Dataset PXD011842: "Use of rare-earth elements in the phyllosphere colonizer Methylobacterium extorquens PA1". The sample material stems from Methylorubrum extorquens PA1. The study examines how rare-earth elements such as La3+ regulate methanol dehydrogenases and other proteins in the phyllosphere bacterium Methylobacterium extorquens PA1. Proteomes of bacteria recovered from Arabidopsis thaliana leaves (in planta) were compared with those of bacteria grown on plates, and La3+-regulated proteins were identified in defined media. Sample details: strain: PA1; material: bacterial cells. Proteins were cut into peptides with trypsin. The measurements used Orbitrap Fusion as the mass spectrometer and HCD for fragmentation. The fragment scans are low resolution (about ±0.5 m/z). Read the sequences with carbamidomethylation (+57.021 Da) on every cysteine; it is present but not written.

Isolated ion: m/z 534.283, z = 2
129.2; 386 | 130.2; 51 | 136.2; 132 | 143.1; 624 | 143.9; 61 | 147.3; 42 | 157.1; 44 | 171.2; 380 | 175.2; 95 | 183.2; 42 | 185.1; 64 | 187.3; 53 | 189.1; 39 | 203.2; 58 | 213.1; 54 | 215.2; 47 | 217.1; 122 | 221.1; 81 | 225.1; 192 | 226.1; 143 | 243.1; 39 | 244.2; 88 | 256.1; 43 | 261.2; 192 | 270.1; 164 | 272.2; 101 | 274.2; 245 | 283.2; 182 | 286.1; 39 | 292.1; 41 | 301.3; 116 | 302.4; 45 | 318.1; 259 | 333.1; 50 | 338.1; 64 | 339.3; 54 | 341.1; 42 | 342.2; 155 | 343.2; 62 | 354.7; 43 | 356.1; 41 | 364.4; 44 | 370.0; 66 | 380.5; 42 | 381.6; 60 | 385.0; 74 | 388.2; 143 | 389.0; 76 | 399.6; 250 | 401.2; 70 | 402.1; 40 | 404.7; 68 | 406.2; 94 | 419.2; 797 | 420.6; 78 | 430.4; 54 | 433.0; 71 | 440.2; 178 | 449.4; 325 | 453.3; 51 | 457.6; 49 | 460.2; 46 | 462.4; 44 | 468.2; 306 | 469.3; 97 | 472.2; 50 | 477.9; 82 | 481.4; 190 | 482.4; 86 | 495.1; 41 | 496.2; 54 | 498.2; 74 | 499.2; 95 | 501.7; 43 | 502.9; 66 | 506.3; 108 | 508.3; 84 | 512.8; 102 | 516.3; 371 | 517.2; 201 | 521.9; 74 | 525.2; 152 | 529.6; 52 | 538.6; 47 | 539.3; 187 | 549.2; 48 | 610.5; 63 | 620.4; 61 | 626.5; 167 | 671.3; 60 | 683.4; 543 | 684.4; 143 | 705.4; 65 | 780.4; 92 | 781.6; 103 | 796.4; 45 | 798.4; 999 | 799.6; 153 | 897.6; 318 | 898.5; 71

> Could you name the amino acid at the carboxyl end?
Arginine (R).

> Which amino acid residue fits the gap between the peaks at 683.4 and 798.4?
Difference 115.0, in line with aspartate (D) (residue mass 115.0).

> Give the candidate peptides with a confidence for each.
GLVDGSAGHVR
Reliability: 99%
Close rivals: none in contention

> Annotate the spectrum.
y1 175.2, y2 274.2, y4 468.2, y5 539.3, y6 626.5, y7 683.4, y7^2+ 342.2, y8 798.4, y9 897.6, y9^2+ 449.4, b2 171.2, b3 270.1, y1-H2O 157.1, y8-H2O 780.4, a2 143.1, precursor-H2O^2+ 525.2, y4 M+1 469.3, y7 M+1 684.4, y8 M+1 799.6, y9 M+1 898.5

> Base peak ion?
m/z 798.4 is y8: the last 8 residues (DGSAGHVR), charge 1+.

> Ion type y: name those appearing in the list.
y1, y2, y4, y5, y6, y7, y8 and y9.

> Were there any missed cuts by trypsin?
It has none.